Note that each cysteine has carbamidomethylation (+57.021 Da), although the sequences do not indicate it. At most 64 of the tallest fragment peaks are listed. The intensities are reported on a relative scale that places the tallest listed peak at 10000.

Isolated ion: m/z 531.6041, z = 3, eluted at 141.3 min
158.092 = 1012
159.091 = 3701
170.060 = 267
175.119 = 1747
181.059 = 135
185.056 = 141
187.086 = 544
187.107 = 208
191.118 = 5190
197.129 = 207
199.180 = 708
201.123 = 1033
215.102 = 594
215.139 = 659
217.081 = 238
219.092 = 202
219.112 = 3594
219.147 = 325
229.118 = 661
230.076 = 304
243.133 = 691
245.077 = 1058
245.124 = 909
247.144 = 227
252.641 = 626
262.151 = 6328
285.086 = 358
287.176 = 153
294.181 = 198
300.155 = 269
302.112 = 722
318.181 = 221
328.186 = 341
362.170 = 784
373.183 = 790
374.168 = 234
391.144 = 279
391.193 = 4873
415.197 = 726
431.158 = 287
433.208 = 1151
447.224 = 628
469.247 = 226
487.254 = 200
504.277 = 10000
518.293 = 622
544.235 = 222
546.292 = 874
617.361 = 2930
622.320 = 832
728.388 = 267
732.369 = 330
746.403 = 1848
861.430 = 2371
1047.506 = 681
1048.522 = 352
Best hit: AFVDLWDEILESR
Probability correct: 99%
Other contenders: none close
Formula: C73H109N17O23 | Theoretical neutral mass: 1591.7882 Da | Intensity explained: 91% | Backbone bonds with an ion: 11 of 12 | Taxon: Ruegeria pomeroyi
Identified fragments:
158.092 y(1)-NH3
159.091 immonium W
175.119 y(1)
187.107 int(VD-CO)
191.118 a(2)
201.123 int(DL-CO)
215.102 int(VD)
215.139 int(EI-CO)
217.081 int(ES)
219.112 b(2)
219.147 int(FV-CO)
229.118 int(DL)
243.133 int(EI)
245.077 int(DE)
245.124 y(2)-NH3
247.144 int(FV)
252.641 y(4) 2+
262.151 y(2)
302.112 int(WD)
318.181 b(3)
328.186 int(VDL)
362.170 int(FVD)
373.183 y(3)-H2O
374.168 y(3)-NH3
391.193 y(3)
415.197 b(4)-H2O
431.158 int(WDE)
433.208 b(4)
487.254 y(4)-NH3
504.277 y(4)
518.293 a(5)
544.235 int(LWDE)
546.292 b(5)
617.361 y(5)
728.388 y(6)-H2O
732.369 b(6)
746.403 y(6)
861.430 y(7)
1047.506 y(8)

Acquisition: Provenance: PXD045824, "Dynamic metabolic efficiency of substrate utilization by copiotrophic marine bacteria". The study's record names Alteromonas macleodii and Ruegeria pomeroyi DSS-3. Experimental condition: strain: DSS-3; material: cells; medium: acetate. The peptides come from proteins digested with trypsin. Recorded on Orbitrap Fusion.